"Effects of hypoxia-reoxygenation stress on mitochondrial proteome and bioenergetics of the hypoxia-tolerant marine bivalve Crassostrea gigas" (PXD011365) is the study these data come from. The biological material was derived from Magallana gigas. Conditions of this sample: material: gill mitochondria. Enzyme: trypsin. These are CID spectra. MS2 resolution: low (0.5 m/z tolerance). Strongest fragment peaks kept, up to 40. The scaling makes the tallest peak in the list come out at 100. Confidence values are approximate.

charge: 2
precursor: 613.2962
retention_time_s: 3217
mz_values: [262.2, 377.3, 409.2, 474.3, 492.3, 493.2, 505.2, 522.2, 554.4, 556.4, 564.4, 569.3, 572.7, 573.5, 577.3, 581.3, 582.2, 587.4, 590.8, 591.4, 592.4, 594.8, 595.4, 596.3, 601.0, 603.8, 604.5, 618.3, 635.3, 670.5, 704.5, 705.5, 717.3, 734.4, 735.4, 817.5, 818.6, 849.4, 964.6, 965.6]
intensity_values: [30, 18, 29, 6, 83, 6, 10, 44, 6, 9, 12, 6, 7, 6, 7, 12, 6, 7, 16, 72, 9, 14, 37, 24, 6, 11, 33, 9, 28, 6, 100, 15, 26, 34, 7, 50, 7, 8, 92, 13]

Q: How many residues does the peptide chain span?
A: 10 residues long.

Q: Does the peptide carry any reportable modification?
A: Yes, namely oxidation on M2.

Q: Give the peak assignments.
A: 377.3 y3 | 492.3 y4 | 591.4 y5 | 704.5 y6 | 817.5 y7 | 964.6 y8 | 556.4 y9^2+ | 262.2 b2 | 409.2 b3 | 522.2 b4 | 635.3 b5 | 734.4 b6 | 849.4 b7 | 505.2 b4-17 | 618.3 b5-17 | 604.5 parent-18^2+ | 493.2 y4 M+1 | 592.4 y5 M+1 | 705.5 y6 M+1 | 735.4 b6 M+1 | 818.6 y7 M+1 | 965.6 y8 M+1

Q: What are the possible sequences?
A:
1) NM[Oxidation]FLLVDSDR 99%

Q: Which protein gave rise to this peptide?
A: NAD(P)H oxidase (H2O2-forming) (CGI_10025370, K1REJ8), residues 822 to 831 (not unique: other genes encoding it, 3).